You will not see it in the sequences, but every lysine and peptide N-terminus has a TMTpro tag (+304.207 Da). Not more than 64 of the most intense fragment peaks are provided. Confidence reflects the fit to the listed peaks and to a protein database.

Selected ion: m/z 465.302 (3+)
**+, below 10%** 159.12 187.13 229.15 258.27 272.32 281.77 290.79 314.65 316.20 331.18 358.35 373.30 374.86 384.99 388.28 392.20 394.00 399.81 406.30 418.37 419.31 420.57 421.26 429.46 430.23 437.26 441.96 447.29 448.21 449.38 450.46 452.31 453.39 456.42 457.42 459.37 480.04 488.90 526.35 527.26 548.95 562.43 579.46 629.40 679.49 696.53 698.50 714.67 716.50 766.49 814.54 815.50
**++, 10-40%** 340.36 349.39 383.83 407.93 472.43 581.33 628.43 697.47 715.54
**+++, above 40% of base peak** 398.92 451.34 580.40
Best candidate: IPISVEK [probable]
Modified residues: only the fixed ones
Calculated mass: 1392.8837 Da
Bond coverage: 5 of 6
Protein: Acetyl-CoA carboxylase, isoform A (Acc, A1Z784)
Position in protein: 1046-1052
Species: Drosophila melanogaster
Neutral mass: 1392.884 Da
Residues whose order the peaks leave open: P2-I3
Annotated peaks:
* 451.34 = y1
* 580.40 = y2
* 290.79 = y2++
* 340.36 = y3++
* 766.49 = y4
* 383.83 = y4++
* 418.37 = b1
* 628.43 = b3
* 715.54 = b4
* 358.35 = b4++
* 814.54 = b5
* 407.93 = b5++
* 472.43 = b6++
* 562.43 = y2-H2O
* 697.47 = b4-H2O
* 349.39 = b4-H2O++
* 398.92 = b5-H2O++
* 419.31 = b1 isotope
* 452.31 = y1 isotope
* 581.33 = y2 isotope
* 629.40 = b3 isotope
* 698.50 = b4-H2O isotope
* 716.50 = b4 isotope
* 815.50 = b5 isotope

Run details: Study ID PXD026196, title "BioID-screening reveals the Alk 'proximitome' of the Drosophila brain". The sample is from Drosophila melanogaster. The proteins had been digested by trypsin. The spectra come from Orbitrap Fusion Lumos, and fragmentation was by CID. Expect fragment mass errors of up to 0.5 m/z.